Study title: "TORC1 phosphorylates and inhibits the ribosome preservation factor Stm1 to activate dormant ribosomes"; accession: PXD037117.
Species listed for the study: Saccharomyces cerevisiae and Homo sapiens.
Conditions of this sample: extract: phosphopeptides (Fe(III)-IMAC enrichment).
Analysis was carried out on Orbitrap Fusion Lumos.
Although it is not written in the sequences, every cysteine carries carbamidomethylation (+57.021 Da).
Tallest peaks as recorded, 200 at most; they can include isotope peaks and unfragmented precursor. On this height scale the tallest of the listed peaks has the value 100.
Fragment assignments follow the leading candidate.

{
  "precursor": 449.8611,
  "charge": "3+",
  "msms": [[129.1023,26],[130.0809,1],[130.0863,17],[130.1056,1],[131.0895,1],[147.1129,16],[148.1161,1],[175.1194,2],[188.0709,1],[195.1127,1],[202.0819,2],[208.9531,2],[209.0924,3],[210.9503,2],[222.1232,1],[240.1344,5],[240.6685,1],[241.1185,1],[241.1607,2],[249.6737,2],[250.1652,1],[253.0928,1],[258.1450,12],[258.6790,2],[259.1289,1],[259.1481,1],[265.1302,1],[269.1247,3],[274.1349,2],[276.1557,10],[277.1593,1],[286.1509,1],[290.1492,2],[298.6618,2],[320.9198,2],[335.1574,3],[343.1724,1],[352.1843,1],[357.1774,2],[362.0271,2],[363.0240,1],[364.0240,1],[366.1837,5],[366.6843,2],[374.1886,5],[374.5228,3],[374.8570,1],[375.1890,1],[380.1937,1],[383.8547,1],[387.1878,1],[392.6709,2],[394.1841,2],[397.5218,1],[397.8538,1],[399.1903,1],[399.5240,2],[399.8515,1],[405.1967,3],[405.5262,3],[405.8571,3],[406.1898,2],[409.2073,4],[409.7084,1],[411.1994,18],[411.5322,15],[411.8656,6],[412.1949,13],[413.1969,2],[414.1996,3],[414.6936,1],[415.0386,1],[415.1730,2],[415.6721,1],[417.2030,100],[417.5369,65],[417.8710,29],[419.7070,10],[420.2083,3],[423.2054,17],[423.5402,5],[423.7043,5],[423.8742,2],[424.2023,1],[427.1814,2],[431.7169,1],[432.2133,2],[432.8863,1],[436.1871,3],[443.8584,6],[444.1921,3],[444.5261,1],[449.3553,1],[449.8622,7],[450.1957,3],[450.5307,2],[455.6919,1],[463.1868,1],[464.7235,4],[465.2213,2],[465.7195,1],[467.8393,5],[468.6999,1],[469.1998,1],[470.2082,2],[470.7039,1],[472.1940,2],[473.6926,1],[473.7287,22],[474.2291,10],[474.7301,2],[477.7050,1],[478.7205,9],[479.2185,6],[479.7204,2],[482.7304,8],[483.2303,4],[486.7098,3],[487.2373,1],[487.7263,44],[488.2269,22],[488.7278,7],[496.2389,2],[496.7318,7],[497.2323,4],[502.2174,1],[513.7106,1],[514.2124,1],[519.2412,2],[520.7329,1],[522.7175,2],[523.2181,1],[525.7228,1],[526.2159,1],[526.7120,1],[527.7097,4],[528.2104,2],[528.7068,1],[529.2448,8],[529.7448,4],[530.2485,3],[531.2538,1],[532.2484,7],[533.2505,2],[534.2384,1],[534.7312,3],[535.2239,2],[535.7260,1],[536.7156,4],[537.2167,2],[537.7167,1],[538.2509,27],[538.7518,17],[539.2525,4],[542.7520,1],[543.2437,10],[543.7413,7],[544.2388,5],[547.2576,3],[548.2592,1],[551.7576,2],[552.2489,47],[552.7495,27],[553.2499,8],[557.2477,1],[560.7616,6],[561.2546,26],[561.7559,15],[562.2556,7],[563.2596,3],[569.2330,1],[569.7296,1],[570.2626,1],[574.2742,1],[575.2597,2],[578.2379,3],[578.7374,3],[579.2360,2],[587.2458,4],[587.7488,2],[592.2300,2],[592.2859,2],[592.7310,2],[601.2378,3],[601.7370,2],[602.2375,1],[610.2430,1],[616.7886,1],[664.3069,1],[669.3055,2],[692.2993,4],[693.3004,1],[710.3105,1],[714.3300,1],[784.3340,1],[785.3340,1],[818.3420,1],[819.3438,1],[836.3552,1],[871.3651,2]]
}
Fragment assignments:
y_1-H2O 129.10
y_1-NH3 130.09
y_1-H2O 13C 130.11
y_1-NH3 13C 131.09
y_1 147.11
y_1 13C 148.12
y_2-H2O 258.15
y_2-NH3 259.13
y_2-H2O 13C 259.15
b_2-NH3 269.12
y_2 276.16
y_2 13C 277.16
b_2 286.15
b_3 343.17
b_6-H3PO4(2+) 366.18
b_6-H3PO4(2+) 13C 366.68
y_3-H2O 387.19
y_3 405.20
b_4-H3PO4 412.19
b_4-H3PO4 13C 413.20
b_6(2+) 415.17
b_6(2+) 13C 415.67
parent-H3PO4(3+) 417.20
parent-H3PO4(3+) 13C 417.54
parent-H3PO4(3+) 13C2 417.87
y_6(2+) 419.71
y_6(2+) 13C 420.21
b_7-H3PO4(2+) 423.21
b_7-H3PO4(2+) 13C 423.70
b_7-H3PO4(2+) 13C2 424.20
parent-H2O(3+) 443.86
parent-H2O(3+) 13C 444.19
parent-H2O(3+) 13C2 444.53
parent(3+) 449.86
parent(3+) 13C 450.20
parent(3+) 13C2 450.53
b_7-H2O(2+) 463.19
b_7(2+) 472.19
y_8-H3PO4(2+) 482.73
y_8-H3PO4(2+) 13C 483.23
b_8-H3PO4(2+) 487.73
b_8-H3PO4(2+) 13C 488.23
b_8-H3PO4(2+) 13C2 488.73
y_4-NH3 502.22
y_4 519.24
b_8-H2O(2+) 527.71
b_8-H2O(2+) 13C 528.21
b_8-H2O(2+) 13C2 528.71
internal-RNEE 529.24
internal-RNEE 13C 530.25
internal-RNEE 13C2 531.25
b_8(2+) 536.72
b_8(2+) 13C 537.22
b_8(2+) 13C2 537.72
b_9-H3PO4(2+) 552.25
b_9-H3PO4(2+) 13C 552.75
b_9-H3PO4(2+) 13C2 553.25
internal-YRNE 563.26
b_5-H3PO4 575.26
b_9-H2O(2+) 592.23
b_9-H2O(2+) 13C 592.73
b_9(2+) 601.24
b_9(2+) 13C 601.74
b_9(2+) 13C2 602.24
Assignment: ERGS(+79.97)YRNEEK, 0.99
PTMs: phosphorylation on S4; Precursor mass error: -0.1 ppm; Stretches of unproven order: E1-R2, Y5-R6